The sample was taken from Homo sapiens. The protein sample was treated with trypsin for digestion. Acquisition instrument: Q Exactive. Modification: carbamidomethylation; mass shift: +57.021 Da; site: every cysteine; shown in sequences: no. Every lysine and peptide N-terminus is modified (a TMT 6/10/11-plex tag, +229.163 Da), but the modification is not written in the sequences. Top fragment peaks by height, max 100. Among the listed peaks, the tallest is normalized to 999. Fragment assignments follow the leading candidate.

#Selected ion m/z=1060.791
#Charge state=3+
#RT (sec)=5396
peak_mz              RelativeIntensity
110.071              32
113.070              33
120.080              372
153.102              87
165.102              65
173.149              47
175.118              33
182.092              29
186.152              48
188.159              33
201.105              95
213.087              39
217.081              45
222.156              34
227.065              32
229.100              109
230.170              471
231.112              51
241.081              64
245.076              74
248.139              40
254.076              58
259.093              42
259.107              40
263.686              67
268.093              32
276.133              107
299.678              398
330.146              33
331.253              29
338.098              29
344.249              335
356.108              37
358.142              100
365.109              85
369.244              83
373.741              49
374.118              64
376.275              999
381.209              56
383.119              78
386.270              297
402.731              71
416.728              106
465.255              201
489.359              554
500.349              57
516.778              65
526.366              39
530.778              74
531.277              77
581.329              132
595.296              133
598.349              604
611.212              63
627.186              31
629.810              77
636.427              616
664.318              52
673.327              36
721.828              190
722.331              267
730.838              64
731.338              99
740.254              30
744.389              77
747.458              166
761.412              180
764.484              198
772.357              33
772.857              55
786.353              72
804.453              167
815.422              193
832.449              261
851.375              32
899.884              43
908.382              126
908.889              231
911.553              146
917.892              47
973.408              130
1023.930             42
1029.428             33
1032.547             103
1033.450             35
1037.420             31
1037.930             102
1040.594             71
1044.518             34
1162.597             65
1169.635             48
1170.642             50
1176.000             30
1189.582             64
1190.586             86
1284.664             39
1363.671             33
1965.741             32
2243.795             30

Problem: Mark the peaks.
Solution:
m/z 376.275: y1 +K
m/z 489.359: y2 +I
m/z 636.427: y3 +F
m/z 764.484: y4 +Q
m/z 911.553: y5 +F
m/z 1040.594: y6 +E
m/z 1169.635: y7 +E
m/z 1284.664: y8 +D
m/z 386.270: b1 +R
m/z 598.349: b3 +PD
m/z 299.678: b3++
m/z 761.412: b4 +Y
m/z 381.209: b4++
m/z 832.449: b5 +A
m/z 416.728: b5++
m/z 465.255: b6++ +P
m/z 530.778: b7++ +M
m/z 1189.582: b8 +E
m/z 595.296: b8++
m/z 747.458: y4-NH3
m/z 744.389: b4-NH3
m/z 815.422: b5-NH3
m/z 629.810: b9-H3PO4++
m/z 804.453: a5
m/z 201.105: int. PM-CO
m/z 213.087: int. PD
m/z 217.081: int. DE-CO
m/z 227.065: int. DE-H2O
m/z 229.100: int. PM
m/z 241.081: int. EE-H2O
m/z 245.076: int. DE
m/z 248.139: int. FQ-CO
m/z 259.093: int. EE
m/z 276.133: int. FQ
m/z 356.108: int. DEE-H2O
m/z 358.142: int. PME
m/z 374.118: int. DEE
m/z 120.080: imm(F)
m/z 230.170: cleaved tag
m/z 531.277: b7++ isotope
m/z 1170.642: y7 isotope
m/z 1190.586: b8 isotope

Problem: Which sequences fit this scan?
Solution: RPDYAPMES[+79.9663]S[+79.9663]DEEDEEFQFIK
Assignment confidence: 99%
Lower-ranked matches: none

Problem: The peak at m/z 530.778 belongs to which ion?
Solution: mz=530.778; ion=b7++; description=the first 7 residues (RPDYAPM), charge 2+

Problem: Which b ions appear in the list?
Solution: b1, b3, b4, b5, b6, b7 and b8.